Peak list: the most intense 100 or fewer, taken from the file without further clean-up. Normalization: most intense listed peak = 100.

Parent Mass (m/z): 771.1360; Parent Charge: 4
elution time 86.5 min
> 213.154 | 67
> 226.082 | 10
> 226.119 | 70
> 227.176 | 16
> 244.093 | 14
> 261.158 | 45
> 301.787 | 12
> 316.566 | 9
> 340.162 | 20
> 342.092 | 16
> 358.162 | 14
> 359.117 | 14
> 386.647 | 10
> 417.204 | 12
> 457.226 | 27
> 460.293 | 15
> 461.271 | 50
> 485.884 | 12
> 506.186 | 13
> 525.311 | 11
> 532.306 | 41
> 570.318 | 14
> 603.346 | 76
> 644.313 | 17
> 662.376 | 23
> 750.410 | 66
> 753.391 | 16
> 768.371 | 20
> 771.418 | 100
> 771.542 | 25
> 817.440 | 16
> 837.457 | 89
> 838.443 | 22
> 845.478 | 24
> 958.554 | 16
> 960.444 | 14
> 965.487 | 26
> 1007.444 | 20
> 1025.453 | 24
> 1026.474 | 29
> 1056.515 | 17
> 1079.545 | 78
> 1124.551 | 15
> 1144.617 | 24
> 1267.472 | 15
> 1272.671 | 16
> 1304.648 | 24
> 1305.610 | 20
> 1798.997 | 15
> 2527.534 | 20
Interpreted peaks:
213.154	b2
226.119	int PQ
244.093	int DQ
261.158	y2
340.162	int PQN
359.117	int DQD
457.226	b4
461.271	y4
506.186	int DQFD
532.306	y5
570.318	b5
603.346	y6
644.313	y12-NH3^2+
750.410	y7
837.457	y8
845.478	b7
958.554	b8
960.444	y17-H2O^2+
965.487	y9
1079.545	y10
1144.617	b10
1272.671	b11
1304.648	y12
Best hit: IVDELKFLADQFDQDPQNQSFAASLNK [99%]
Modifications: none
Chemical formula: C137H209N35O46
Precursor mass error: +1.9 ppm
Intensity explained: 61%
Backbone bonds with an ion: 16 of 26
From protein: DNA ligase (SMACR_00082, A0A8S8ZKB7)
Location: 460-486
Neutral mass: 3080.515 Da

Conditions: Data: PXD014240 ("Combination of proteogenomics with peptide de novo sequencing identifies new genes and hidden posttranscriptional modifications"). Source species: Sordaria macrospora. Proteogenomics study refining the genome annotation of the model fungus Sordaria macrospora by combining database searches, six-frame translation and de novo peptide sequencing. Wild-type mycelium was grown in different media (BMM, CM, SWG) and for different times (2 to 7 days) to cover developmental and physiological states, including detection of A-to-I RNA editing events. Recorded for this sample: strain: R19027 (wild type); genotype: wild type; genome: PRJNA391581; material: mycelium; time: 7 days; medium: BMM liquid medium; method: trypsin digestion, pH 8. Protease used: trypsin.